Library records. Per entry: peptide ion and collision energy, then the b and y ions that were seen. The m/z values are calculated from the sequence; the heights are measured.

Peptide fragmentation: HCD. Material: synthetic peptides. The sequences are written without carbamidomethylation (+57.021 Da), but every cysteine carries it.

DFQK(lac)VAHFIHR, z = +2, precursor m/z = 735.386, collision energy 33
```text
175.12=908 y1
263.10=202 b2
312.18=263 y2
391.16=206 b3
425.26=168 y3
540.31=93 y8^2+
572.33=315 y4
591.28=461 b4
604.34=70 y9^2+
677.87=114 y10^2+
709.39=504 y5
780.43=1000 y6
879.49=739 y7
898.44=92 b7
1045.51=74 b8
1079.61=457 y8
1207.67=99 y9
```

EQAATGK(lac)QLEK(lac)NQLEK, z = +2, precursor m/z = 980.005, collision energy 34
```text
147.11=327 y1
258.11=495 b2
276.16=293 y2
329.15=545 b3
389.24=248 y3
517.30=157 y4
631.34=646 y5
831.46=631 y6
960.50=860 y7
1073.58=1000 y8
1201.64=768 y9
1458.78=533 y11
1559.83=402 y12
```

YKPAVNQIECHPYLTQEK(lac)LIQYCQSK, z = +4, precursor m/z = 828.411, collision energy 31
```text
147.11=792 y1
195.11=14 b3^2+
234.14=318 y2
292.17=268 b2
362.20=219 y3
522.28=10 b9^2+
534.26=45 b13^3+
559.32=109 b5
620.32=29 y9^2+
670.82=20 b11^2+
673.37=12 b6
703.35=25 y16^3+
758.04=28 b18^3+
813.36=70 y6
833.43=5 b20^3+
857.42=1000 b14^2+
926.44=13 y7
971.98=25 b16^2+
1199.06=16 y18^2+
1203.58=12 b10
1239.64=14 y9
1395.20=5 b22^2+
1873.94=29 y14
```

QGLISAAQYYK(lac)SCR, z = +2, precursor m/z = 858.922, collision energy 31
```text
175.12=376 y1
186.09=358 b2
299.17=1000 b3
412.26=130 b4
422.18=18 y3
499.29=98 b5
570.32=60 b6
622.30=7 y4
641.36=32 b7
769.42=31 b8
785.36=21 y5
1095.55=273 b10
1588.78=15 y13
```

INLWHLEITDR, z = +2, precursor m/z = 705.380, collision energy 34
```text
175.12=540 y1
228.13=917 b2
290.15=38 y2
341.22=328 b3
391.19=73 y3
442.24=365 y7^2+
504.28=190 y4
527.30=38 b4
535.27=113 y8^2+
591.82=79 y9^2+
633.32=385 y5
648.84=123 y10^2+
664.36=71 b5
746.40=671 y6
777.44=33 b6
883.46=1000 y7
906.48=56 b7
1019.57=19 b8
1069.54=499 y8
1182.63=148 y9
1296.67=46 y10
```

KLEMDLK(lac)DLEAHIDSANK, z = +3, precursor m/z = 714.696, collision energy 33
```text
131.08=80 y2^2+
147.11=512 y1
242.19=303 b2
261.16=429 y2
332.19=140 y3
371.23=270 b3
392.70=447 y7^2+
419.22=579 y4
428.22=416 y8^2+
465.75=59 b7^2+
492.74=99 y9^2+
502.27=146 b4
523.27=158 b8^2+
534.25=719 y5
549.28=249 y10^2+
579.81=36 b9^2+
606.80=89 y11^2+
617.30=308 b5
644.33=41 b10^2+
647.34=741 y6
706.85=218 y12^2+
730.38=367 b6
748.38=373 b12^2+
763.40=249 y13^2+
784.39=740 y7
804.92=76 b13^2+
820.91=216 y14^2+
855.43=754 y8
862.43=415 b14^2+
886.43=313 y15^2+
905.95=220 b15^2+
930.50=228 b7
941.47=79 b16^2+
950.95=403 y16^2+
984.47=674 y9
998.49=215 b17^2+
1007.49=267 y17^2+
1045.52=1000 b8
1097.56=397 y10
1158.61=260 b9
1212.59=838 y11
1287.65=287 b10
1358.69=522 b11
1412.70=341 y12
1525.79=49 y13
1640.81=87 y14
1771.85=39 y15
```

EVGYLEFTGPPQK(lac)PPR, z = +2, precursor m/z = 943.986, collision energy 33
```text
175.12=164 y1
229.12=91 b2
272.17=55 y2
286.14=181 b3
369.22=637 y3
449.20=116 b4
562.29=42 b5
569.34=98 y4
663.35=37 y11^2+
691.33=40 b6
697.40=25 y5
794.45=145 y6
808.40=49 b14^2+
838.40=16 b7
891.50=899 y7
939.45=22 b8
948.53=1000 y8
1049.57=746 y9
1196.64=676 y10
1325.68=607 y11
1438.77=333 y12
1601.83=25 y13
1658.85=49 y14
```

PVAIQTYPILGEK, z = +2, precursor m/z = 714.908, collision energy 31
```text
147.11=807 y1
197.13=747 b2
268.17=1000 b3
276.16=654 y2
333.18=619 y3
381.25=331 b4
446.26=595 y4
509.31=56 b5
524.79=103 y9^2+
656.40=484 y6
666.38=53 y12^2+
819.46=173 y7
920.51=389 y8
1048.57=142 y9
1161.65=153 y10
1232.69=169 y11
```

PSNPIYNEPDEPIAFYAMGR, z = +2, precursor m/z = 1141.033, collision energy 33
```text
175.12=187 y1
185.09=72 b2
232.14=49 y2
299.14=348 b3
363.18=51 y3
396.19=204 b4
434.22=131 y4
509.27=147 b5
597.28=102 y5
672.34=45 b6
744.35=64 y6
786.38=37 b7
815.39=161 y7
915.42=59 b8
991.97=23 y17^2+
1025.52=469 y9
1154.57=452 y10
1269.59=57 y11
1366.65=1000 y12
1495.69=138 y13
1609.73=335 y14
1772.79=249 y15
1982.93=57 y17
```

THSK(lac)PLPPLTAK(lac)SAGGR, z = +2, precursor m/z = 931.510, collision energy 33
```text
175.12=111 y1
239.11=497 b2
326.15=170 b3
526.26=219 b4
563.81=137 y11^2+
708.40=54 b12^2+
736.40=56 b6
1029.57=100 y10
1126.62=655 y11
1239.71=90 y12
1336.76=1000 y13
1536.87=85 y14
1623.91=201 y15
```